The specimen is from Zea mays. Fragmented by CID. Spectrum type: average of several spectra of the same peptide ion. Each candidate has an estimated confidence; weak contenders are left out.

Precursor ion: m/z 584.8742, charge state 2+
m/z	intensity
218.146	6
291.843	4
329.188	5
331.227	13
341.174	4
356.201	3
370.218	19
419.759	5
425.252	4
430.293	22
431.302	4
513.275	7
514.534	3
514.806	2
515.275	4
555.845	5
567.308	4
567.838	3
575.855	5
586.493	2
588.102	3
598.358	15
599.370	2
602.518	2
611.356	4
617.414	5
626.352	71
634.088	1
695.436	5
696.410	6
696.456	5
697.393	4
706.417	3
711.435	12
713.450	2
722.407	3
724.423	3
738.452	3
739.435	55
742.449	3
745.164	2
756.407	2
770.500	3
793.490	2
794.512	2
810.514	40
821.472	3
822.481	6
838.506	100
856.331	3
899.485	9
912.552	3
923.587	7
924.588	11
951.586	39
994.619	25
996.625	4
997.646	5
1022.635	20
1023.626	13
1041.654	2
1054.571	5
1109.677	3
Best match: RLENLIVLAK - almost certain
Mods: none
Molecular formula: C53H97N15O14
Monoisotopic mass: 1167.7339 Da
Matched intensity: 76%
Cleavages seen: 7 of 9
Order not shown by the fragments: R1-E3
Peak annotations:
- 218.15: y2
- 331.23: y3
- 430.29: y4
- 770.50: y7
- 513.28: b4
- 626.35: b5
- 739.44: b6
- 370.22: b6++
- 838.51: b7
- 419.76: b7++
- 951.59: b8
- 1022.64: b9
- 994.62: y9-H2O
- 722.41: b6-NH3
- 821.47: b7-NH3
- 598.36: a5
- 711.44: a6
- 810.51: a7
- 923.59: a8
- 575.86: parent-H2O++
- 431.30: y4 M+1
- 599.37: a5 M+1
- 1023.63: b9 M+1